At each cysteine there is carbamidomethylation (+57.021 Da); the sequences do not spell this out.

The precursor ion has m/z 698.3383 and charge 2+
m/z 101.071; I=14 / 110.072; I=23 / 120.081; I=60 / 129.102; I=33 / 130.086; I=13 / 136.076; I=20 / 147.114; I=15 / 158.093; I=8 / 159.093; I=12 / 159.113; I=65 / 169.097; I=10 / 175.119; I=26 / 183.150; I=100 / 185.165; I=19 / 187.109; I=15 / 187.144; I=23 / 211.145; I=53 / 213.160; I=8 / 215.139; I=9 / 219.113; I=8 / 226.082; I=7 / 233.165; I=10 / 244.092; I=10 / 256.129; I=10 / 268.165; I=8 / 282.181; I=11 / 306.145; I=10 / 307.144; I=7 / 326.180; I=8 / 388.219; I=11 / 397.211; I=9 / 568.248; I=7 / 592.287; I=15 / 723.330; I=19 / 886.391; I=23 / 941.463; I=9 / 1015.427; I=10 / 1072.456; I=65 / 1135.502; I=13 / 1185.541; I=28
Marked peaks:
a2	183.150
y9	1072.456
b2	211.145
y10	1185.541
y1	175.119
y7	886.391
immonium Y	136.076
y6	723.330
y5	592.287
immonium Q	101.071
y8	1015.427
PIGE internal	397.211
PIG internal	268.165
y1-17	158.093
Hits: {"LPIGEYMAMQSR": "99%"}
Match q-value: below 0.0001
Protein's organism: Neurospora crassa
Measured neutral mass: 1394.662 Da

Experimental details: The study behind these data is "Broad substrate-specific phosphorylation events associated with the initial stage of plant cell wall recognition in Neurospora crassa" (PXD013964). Taxonomy: Neurospora crassa. Sample details: strain: FGSC 2489; genotype: wild type; medium: Vogel's salts, pre-grown on 2% sucrose; treatment: D-galacturonic acid + L-rhamnose; dose: 1 mM each; time: 2 minute. The protease here was trypsin. MS/MS acquired on Q Exactive.